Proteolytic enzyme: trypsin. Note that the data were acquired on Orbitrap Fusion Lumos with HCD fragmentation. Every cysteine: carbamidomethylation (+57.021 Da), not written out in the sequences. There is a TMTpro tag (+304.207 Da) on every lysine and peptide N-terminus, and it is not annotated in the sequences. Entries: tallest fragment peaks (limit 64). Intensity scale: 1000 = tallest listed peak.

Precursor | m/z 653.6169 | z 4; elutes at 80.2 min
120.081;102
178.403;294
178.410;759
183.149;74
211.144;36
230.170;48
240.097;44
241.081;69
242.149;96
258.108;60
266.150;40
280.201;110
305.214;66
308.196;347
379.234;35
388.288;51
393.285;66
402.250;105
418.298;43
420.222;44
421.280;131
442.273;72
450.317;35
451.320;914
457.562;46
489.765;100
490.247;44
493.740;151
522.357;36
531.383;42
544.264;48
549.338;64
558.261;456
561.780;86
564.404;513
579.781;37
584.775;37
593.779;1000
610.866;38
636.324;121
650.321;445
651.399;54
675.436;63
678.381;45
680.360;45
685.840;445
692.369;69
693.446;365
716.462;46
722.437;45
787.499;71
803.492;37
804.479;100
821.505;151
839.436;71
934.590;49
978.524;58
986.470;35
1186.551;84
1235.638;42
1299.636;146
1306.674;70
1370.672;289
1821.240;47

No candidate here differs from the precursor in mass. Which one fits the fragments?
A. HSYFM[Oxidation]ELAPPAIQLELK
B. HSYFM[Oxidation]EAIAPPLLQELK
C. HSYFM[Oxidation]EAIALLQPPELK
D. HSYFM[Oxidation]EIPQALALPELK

The peptide is HSYFM[Oxidation]EAIAPPLLQELK (B).

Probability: 99%
Assigned peaks: b7^2 at 593.779, y1 at 451.320, y2 at 564.404, b6^2 at 558.261, b8^2 at 650.321, b9^2 at 685.840, y3 at 693.446, int PPL at 308.196, b9 at 1370.672, y4 at 821.505, b5^2 at 493.740, b8 at 1299.636, int PPLL at 421.280, y4-18^2 at 402.250, immonium F at 120.081, y4-17 at 804.479, int LQ at 242.149, b7 at 1186.551, int PL-28 at 183.149, b1 at 442.273, b4 at 839.436, b9-64 at 1306.674, b3 at 692.369, whole tag at 305.214, int PPLLQ at 549.338, y3-18 at 675.436, int QE at 258.108, y5 at 934.590, int PPLLQE at 678.381, b4^2 at 420.222, int QE-18 at 240.097, b8-64 at 1235.638, int APP at 266.150, b7-18^2 at 584.775, y4-18 at 803.492, int PL at 211.144, b5 at 986.470, int IAPP at 379.234